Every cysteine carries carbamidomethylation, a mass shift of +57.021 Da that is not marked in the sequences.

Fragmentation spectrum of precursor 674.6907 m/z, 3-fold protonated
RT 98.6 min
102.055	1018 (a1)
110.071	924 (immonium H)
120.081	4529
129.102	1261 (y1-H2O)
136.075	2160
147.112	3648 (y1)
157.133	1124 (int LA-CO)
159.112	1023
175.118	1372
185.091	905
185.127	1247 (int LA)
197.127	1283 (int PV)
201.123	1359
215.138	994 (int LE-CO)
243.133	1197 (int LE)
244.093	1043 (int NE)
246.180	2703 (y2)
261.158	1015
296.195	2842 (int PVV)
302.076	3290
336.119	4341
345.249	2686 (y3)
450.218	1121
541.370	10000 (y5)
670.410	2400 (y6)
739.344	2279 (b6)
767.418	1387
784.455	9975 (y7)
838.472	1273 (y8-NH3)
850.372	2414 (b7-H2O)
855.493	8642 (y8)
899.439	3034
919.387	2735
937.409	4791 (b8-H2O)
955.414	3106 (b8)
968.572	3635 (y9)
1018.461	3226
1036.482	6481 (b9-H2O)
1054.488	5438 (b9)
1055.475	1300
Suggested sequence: EMLDHLESVLANEPVVVK (99%)
Mods: none | Elemental formula: C89H148N22O29S | Monoisotopic mass: 2021.0503 Da | Precursor mass error: -0.0 ppm | Intensity explained: 72% | Cleavages seen: 10 of 17 | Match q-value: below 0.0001 | Precursor neutral mass: 2021.050 Da

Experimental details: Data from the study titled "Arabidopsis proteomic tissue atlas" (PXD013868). The biological source of the sample is Arabidopsis thaliana. Recorded for this sample: strain: Columbia-0; genotype: wild type. Peptides were generated by digestion with trypsin. The instrument in this experiment was Q Exactive HF; ions were fragmented by HCD.